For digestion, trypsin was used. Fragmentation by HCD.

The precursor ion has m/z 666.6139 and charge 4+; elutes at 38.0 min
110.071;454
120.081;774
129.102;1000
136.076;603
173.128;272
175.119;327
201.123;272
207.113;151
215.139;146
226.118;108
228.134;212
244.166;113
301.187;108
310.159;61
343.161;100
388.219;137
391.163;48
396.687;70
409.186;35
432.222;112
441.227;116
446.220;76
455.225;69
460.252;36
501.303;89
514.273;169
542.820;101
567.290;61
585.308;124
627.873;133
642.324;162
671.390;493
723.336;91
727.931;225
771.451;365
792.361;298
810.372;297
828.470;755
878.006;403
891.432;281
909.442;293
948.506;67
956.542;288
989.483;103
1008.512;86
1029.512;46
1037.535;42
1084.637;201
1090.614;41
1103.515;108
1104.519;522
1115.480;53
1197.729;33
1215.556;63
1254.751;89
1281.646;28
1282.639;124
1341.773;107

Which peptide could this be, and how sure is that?
SSPHGSLGSVVNSLSGLKLDNILSGPK
Probability correct: 99%

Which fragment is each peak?
110.071 [immonium H], 129.102 [y1-H2O], 173.128 [int SL-CO], 201.123 [int SL], 228.134 [int NI], 244.166 [y2], 301.187 [y3], 343.161 [int LDN], 388.219 [y4], 396.687 [b9-H2O++], 409.186 [b4], 446.220 [b10-H2O++], 455.225 [b10++], 501.303 [y5], 542.820 [y10++], 627.873 [y12++], 671.390 [y13++], 723.336 [b8], 727.931 [y14++], 771.451 [y15++], 792.361 [b9-H2O], 810.372 [b9], 828.470 [y16++], 878.006 [y17++], 891.432 [b10-H2O], 909.442 [b10], 956.542 [y9], 1008.512 [b11], 1084.637 [y10], 1090.614 [y22-H2O++], 1197.729 [y11], 1254.751 [y12], 1341.773 [y13]

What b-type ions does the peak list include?
b4, b8, b9, b10 and b11.

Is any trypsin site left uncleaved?
1, after K18.

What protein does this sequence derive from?
DENN domain-containing protein 4C (DENND4C, Q5VZ89), residues 1332 to 1358.

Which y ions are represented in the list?
y2, y3, y4, y5, y9, y10, y11, y12, y13, y14, y15, y16 and y17.